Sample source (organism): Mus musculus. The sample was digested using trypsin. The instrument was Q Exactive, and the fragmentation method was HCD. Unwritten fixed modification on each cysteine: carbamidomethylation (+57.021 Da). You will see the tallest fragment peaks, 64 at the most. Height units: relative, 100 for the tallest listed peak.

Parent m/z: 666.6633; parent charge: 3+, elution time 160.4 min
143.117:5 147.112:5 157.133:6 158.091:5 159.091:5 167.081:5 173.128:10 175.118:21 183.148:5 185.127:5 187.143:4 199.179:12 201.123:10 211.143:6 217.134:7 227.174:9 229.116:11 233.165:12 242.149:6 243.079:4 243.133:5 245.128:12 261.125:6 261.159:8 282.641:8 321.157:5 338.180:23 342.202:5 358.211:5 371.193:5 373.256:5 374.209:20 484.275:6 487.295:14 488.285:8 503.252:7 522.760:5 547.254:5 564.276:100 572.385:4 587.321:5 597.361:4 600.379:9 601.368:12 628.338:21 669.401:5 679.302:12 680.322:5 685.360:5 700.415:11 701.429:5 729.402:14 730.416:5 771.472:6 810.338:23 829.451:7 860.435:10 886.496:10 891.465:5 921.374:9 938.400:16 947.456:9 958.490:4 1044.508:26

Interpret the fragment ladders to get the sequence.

Precursor neutral mass is 1996.968 Da (m/z 666.6633, charge state 3+).

y series, reading in from the C-terminus, initial value water plus a proton (19.018):
y1 175.118: +156.100 = R
y2 338.180: +163.062 = Y
y4 564.276: +226.096 = a gap consistent with E + P
y5 679.302: +115.026 = D
y6 810.338: +131.036 = M
y7 938.400: +128.062 = Q
Delta (MH+ - last y): 1059.58 = a gap, left open

The b-ion series, read from the N-terminus, with a start of 1.007 (one proton):
b2 227.174: +226.167 = maybe L/I + L/I
b3 374.209: +147.035 = M(+15.99)
b4 487.295: +113.086 = L/I
b5 600.379: +113.084 = L/I

The complement of y 938.400 lies 460.20 from b 600.379: a gap, left open

So far the sequence reads (226.167 Da)M(ox)LL(460.20 Da)QMD(226.096 Da)YR, with masses in place of the unread parts. I and L are not distinguished.

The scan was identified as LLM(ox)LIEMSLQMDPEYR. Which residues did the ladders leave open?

- LL: calculated 226.168, observed 226.167
- EMSL: calculated 460.199, observed 460.20
- PE: calculated 226.095, observed 226.096
Total: 1996.967 Da calculated, 1996.968 Da from the precursor.

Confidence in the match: confident, 99%
Annotation: 158.09 -> y1-NH3, 173.13 -> SL-CO internal, 175.12 -> y1, 199.18 -> a2, 201.12 -> SL internal, 227.17 -> b2, 242.15 -> LQ internal, 243.13 -> IE internal, 261.13 -> LM(ox) internal, 282.64 -> y4²⁺, 321.16 -> y2-NH3, 338.18 -> y2, 374.21 -> b3, 487.30 -> b4, 503.25 -> M(ox)LIE internal, 547.25 -> y4-NH3, 564.28 -> y4, 572.39 -> a5, 600.38 -> b5, 679.30 -> y5, 810.34 -> y6, 921.37 -> y7-NH3, 938.40 -> y7